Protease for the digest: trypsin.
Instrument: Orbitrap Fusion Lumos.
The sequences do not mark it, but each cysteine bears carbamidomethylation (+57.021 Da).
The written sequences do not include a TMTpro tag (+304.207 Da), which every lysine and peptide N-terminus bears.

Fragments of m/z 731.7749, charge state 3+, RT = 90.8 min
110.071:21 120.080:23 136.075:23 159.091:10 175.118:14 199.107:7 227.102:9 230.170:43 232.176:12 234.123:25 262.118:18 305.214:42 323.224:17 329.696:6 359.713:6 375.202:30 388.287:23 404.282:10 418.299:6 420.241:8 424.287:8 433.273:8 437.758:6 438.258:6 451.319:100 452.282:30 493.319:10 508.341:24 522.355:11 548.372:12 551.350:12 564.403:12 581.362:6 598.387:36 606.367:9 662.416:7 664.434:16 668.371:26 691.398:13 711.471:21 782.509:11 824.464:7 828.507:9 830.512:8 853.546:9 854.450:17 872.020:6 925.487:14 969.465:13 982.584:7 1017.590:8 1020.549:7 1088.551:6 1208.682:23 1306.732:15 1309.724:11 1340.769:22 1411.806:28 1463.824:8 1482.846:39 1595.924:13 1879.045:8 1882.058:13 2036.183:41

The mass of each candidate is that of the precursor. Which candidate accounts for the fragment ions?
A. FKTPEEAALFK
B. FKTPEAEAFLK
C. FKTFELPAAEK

A fits best.

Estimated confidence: very high
Peak identities: {"120.08": "imm(F)", "305.21": "whole tag", "424.29": "a1+", "451.32": "y1+", "452.28": "b1+", "493.32": "b3++", "581.36": "y2-NH3+", "598.39": "y2+", "606.37": "b5++", "711.47": "y3+", "782.51": "y4+", "853.55": "y5+", "982.58": "y6+", "1208.68": "y8+", "1309.72": "y9+", "1340.77": "b6+", "1411.81": "b7+", "1482.85": "b8+", "1595.92": "b9+"}